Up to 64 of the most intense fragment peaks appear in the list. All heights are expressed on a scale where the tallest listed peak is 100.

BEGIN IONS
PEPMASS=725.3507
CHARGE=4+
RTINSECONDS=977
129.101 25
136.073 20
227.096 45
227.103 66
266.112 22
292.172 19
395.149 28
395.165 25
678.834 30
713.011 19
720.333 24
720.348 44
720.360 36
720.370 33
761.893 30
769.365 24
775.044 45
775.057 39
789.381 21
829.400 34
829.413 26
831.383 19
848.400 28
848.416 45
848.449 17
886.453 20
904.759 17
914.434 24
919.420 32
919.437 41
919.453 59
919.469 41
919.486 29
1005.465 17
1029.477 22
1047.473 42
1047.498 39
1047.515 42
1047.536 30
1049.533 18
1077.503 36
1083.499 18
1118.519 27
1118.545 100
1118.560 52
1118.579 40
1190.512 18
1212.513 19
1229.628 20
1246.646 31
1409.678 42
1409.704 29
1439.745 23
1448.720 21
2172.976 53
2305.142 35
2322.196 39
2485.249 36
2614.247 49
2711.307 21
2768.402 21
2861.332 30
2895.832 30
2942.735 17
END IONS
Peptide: EGPEYWDRNTQIYKAQAQTDRESL
Estimated probability: 0.99
Elemental formula: C125H188N36O44 | Precursor error: +5.4 ppm | Share of listed intensity explained: 33% | Cleavages seen: 12 of 23 | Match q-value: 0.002 | Protein match: HLA class I histocompatibility antigen, B alpha chain (HLA-B, P01889) | Species: Homo sapiens | Precursor neutral mass: 2897.374 Da
Fragment ions: 1118.545 (y10), 919.453 (y8), 848.416 (y7), 720.348 (y6), 775.057 (y19+++), 1047.498 (y9), 2305.142 (y19-H2O), 1246.646 (y11), 761.893 (y13++), 678.834 (y22++++), 1409.704 (y12), 395.149 (b4-H2O), 829.413 (y20+++), 266.112 (b3-H2O), 1029.477 (y9-H2O), 136.073 (immonium Y), 1229.628 (y11-NH3), 713.011 (y18+++), 831.383 (y7-NH3), 904.759 (y22+++)

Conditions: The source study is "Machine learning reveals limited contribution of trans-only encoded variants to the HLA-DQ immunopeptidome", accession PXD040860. Sample species: Homo sapiens. Recorded for this sample: run type: fraction series; strain: IHW09013; material: HLA-homozygous B lymphoblastoid cells; medium: RPMI with 15% fetal bovine serum and sodium pyruvate; extract: HLA-DQ-bound peptides (SPVL3 antibody affinity eluate); fraction: RP-HPLC fraction 21. A protease was not used on the sample before the peptides were measured. Source instrument: TripleTOF 5600.